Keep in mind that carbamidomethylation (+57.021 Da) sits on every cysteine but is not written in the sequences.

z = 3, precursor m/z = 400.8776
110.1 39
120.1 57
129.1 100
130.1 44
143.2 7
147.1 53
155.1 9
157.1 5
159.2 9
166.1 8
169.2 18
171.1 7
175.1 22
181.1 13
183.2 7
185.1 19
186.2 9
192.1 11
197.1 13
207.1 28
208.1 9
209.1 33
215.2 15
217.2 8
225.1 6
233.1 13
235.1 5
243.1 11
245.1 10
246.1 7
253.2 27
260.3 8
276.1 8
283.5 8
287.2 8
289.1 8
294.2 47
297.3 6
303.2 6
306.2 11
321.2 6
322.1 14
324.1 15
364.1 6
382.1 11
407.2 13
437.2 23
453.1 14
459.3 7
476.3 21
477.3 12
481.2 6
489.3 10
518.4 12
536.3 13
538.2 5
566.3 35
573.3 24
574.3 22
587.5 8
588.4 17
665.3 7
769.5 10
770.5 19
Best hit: LAHDEVELFK
Posterior probability: 0.99
Molecular formula: C55H85N13O17 | Monoisotopic mass: 1199.6186 Da | Backbone bonds with an ion: 8 of 9 | Taxon: Prymnesium parvum
Assignments: 110.1: Imm-H, 120.1: Imm-F, 129.1: y1-18, 147.1: y1, 157.1: a2, 185.1: b2, 276.1: y2-18, 294.2: y2, 322.1: b3, 324.1: b6-18^2+, 407.2: y3, 437.2: b4, 536.3: y4, 566.3: b5, 665.3: b6

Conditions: The sample was taken from Prymnesium parvum. Experimental condition: strain: 12B1; material: lyophilized cell pellet; extract: tryptic peptides (urea/SDS lysate). Enzymatic digestion was performed using trypsin. The spectra come from Orbitrap Fusion, and fragmentation was by HCD. Expect fragment mass errors of up to 0.5 m/z.